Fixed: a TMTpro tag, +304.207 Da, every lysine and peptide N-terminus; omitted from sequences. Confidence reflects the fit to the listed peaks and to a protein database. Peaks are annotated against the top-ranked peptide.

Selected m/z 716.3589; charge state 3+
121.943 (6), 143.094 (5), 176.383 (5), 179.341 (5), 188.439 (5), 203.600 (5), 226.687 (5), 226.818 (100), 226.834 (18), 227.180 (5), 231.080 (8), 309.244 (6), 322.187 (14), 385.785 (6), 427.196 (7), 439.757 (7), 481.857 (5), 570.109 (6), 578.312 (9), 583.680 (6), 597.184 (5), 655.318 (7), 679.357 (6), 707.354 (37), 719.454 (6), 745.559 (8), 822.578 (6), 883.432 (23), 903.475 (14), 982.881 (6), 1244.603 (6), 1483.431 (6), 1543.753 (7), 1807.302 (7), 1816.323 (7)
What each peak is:
y2 +FR: 322.187
y5 +FAD: 655.318
y7 +VE: 883.432
y10 +M(ox)TI: 1244.603
b3 +GTD: 578.312
b4 +E: 707.354
b6 +PV: 903.475
a4: 679.357
Candidate sequences:
1) GTDEPVM(ox)TIVEFADFR (prob. 0.90)
Molecular formula: C89[13C]7H148N20[15N]2O31S; Monoisotopic mass: 2146.0577 Da; Error: -1.3 ppm; Matched intensity: 30%; From protein: Thiol:disulfide interchange protein dsbA (dsbA, Q6MLA8); Protein positions: 229-244; Taxon: Bdellovibrio bacteriovorus; Residues whose order the peaks leave open: G1-D3, P5-V6, M7-I9, V10-E11, F12-D14, F15-R16

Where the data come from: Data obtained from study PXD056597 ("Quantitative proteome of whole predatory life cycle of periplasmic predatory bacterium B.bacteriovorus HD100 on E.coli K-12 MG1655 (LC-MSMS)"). Sampled organism(s): Bdellovibrio bacteriovorus HD100. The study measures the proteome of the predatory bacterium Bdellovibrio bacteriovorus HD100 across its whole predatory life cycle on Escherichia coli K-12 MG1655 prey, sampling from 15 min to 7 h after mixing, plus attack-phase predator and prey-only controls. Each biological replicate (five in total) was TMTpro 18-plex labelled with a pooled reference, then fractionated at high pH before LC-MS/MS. Experimental condition: strain: HD100 and K-12 MG1655; material: cell pellet; genotype: wild type; medium: Ca/HEPES buffer. Enzymatic digestion was performed using trypsin. Measured on Orbitrap Fusion Lumos.